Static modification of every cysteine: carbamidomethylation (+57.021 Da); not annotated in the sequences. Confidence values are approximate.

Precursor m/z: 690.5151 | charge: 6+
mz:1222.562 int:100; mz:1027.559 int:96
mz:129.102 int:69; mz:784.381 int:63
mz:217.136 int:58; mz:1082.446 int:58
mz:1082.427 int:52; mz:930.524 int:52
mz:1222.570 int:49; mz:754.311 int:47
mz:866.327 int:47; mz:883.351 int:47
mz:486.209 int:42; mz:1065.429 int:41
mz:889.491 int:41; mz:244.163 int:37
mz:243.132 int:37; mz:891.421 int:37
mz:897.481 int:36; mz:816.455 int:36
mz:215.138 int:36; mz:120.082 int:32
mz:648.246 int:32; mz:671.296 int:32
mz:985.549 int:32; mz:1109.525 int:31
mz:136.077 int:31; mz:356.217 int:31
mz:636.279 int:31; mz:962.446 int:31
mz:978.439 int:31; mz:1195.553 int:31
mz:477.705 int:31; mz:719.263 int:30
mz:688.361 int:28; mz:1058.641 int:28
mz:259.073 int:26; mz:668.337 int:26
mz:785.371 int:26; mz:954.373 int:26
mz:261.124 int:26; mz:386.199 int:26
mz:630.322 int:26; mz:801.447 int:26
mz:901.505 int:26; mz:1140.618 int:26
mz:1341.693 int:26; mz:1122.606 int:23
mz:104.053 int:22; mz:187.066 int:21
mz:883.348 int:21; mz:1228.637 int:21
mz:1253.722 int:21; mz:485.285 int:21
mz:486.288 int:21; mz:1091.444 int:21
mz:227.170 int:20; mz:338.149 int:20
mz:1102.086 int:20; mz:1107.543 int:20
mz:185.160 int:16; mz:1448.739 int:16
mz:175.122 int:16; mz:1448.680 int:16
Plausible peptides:
  QDQHSSAEAQILEIPYENHHLSMLIILPNKSEDLPK | very likely, 90%
Modified residues: none; Chemical formula: C182H289N49O59S; Monoisotopic mass: 4137.0841 Da; Mass error: -9.0 ppm; Explained intensity: 35%; Cleavages seen: 11 of 35; Protein: Serpin domain-containing protein (A0A8C1SV71); Residues the ladder does not order: Q1-A7, L12-I25, P28-N29, S31-L34, P35-K36
Peak annotations: 1027.559: y9, 129.102: y1-18, 1082.446: b10, 754.311: b7, 866.327: b8-17, 883.351: b8, 1065.429: b10-17, 244.163: y2, 816.455: y7, 136.077: imm Y, 356.217: int ILE, 1195.553: b11, 477.705: b9(2+), 688.361: y6, 954.373: b9, 1140.618: y10, 1122.606: y10-18, 104.053: imm M, 1253.722: y11

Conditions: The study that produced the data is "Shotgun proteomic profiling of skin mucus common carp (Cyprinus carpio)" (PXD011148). The sample was obtained from Cyprinus carpio. Sample conditions: material: skin mucus; treatment: Ichthyophthirius multifiliis exposure by cohabitation; time: 9 days post-exposure; group: exposed 9 days. The proteins underwent trypsin digestion. Measured on TripleTOF 5600.